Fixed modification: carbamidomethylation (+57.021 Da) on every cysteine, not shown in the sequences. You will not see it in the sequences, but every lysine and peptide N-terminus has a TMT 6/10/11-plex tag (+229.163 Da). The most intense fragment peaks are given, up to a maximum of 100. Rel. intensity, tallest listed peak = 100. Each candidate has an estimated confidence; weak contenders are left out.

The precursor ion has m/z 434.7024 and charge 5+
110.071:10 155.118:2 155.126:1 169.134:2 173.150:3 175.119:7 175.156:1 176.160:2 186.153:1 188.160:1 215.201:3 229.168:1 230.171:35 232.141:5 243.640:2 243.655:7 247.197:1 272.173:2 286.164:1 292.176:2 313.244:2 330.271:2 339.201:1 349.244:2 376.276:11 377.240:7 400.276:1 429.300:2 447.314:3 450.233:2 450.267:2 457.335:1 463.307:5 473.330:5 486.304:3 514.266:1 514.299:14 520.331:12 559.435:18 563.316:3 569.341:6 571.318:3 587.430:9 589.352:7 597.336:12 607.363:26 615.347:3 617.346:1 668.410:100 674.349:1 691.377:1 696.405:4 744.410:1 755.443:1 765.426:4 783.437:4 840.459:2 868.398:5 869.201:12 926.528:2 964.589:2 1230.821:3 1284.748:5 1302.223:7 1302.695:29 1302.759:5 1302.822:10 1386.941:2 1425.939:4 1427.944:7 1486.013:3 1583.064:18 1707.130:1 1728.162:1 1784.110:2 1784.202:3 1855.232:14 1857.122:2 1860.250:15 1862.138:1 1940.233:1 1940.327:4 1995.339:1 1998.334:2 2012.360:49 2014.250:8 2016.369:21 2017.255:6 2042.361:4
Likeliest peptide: KPVGAAKKPK 90%
Formula: C87[13C]20H186N19[15N]5O21 | Theoretical neutral mass: 2168.4747 Da | Error: +0.4 ppm | Cleavages seen: 5 of 9 | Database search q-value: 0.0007 | From protein: Histone H1.2 (H1-2, P16403) | Residues: 130-139 | Precursor neutral mass: 2168.476 Da
Marked peaks: 230.171 cleaved tag | 1583.064 y9 | 559.435 a1 | 376.276 y1 | 587.430 b1 | 473.330 y2 | 1486.013 y8 | 1386.941 y7

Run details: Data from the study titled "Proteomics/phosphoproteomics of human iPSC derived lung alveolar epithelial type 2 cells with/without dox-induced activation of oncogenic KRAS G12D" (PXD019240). This sample is of Homo sapiens origin. The protease here was trypsin. The mass spectrometer was Q Exactive HF-X. Where isotope peaks gave a fragment's charge, it was converted to its singly charged m/z.